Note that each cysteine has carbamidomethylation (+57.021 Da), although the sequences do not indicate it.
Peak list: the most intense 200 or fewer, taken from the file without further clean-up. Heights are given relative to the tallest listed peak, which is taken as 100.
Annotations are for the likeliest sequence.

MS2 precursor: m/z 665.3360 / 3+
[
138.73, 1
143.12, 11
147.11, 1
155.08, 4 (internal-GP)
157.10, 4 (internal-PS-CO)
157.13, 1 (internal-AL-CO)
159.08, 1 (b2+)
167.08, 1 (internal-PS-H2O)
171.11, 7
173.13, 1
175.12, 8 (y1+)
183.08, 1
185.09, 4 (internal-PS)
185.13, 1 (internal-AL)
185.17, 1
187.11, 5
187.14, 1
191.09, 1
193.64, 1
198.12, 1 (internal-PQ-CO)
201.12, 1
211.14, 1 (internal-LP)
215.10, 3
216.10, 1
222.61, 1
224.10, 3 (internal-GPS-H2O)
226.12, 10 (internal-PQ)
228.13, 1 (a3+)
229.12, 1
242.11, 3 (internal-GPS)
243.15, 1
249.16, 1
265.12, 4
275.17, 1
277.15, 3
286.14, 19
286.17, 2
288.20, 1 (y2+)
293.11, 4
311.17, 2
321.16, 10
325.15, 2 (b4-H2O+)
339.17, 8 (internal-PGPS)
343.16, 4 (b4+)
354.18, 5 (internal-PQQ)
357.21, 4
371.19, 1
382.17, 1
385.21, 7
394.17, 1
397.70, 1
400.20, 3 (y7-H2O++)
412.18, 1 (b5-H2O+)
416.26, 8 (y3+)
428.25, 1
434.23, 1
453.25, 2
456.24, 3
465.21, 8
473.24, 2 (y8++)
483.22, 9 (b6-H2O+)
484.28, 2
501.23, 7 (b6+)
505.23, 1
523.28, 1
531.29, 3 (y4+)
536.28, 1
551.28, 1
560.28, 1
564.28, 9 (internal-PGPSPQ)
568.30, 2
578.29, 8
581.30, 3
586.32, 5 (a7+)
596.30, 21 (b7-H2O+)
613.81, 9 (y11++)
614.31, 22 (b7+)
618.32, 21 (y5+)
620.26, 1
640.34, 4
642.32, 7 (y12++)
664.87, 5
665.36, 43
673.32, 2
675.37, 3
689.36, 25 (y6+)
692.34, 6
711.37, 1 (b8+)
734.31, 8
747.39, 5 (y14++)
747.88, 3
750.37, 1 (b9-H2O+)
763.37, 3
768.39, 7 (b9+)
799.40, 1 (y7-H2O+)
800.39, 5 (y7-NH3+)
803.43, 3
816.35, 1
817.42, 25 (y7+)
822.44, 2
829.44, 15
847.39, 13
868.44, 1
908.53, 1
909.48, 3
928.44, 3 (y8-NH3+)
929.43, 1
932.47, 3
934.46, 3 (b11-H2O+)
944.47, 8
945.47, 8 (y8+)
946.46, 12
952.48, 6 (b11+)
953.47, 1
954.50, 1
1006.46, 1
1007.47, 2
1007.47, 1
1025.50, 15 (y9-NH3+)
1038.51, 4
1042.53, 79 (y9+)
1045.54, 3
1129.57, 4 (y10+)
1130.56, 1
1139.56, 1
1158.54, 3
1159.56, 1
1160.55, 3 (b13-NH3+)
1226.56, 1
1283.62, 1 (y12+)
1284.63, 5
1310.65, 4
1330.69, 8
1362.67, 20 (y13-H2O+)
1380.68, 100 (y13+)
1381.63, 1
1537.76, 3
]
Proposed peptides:
1) TGPSSALPGPSPQQASDQLR - 99%
Chemical formula: C83H136N26O31; Theoretical neutral mass: 1992.9865 Da; Mass error: -0.2 ppm; Explained intensity: 62%; Bond coverage: 16 of 19

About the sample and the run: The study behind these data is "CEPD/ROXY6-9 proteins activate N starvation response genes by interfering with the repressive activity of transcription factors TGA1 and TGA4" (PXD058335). Sampled organism(s): Arabidopsis thaliana. Recorded for this sample: strain: Col-0; material: root; treatment: biotin 150 µM, 1 h; extract: streptavidin pull-down of biotinylated proteins. The enzyme used for digestion was trypsin. Tandem mass spectra were obtained on Q Exactive HF. These are deconvoluted peaks, so an ion of higher charge, the precursor included, can appear at its 1+ m/z.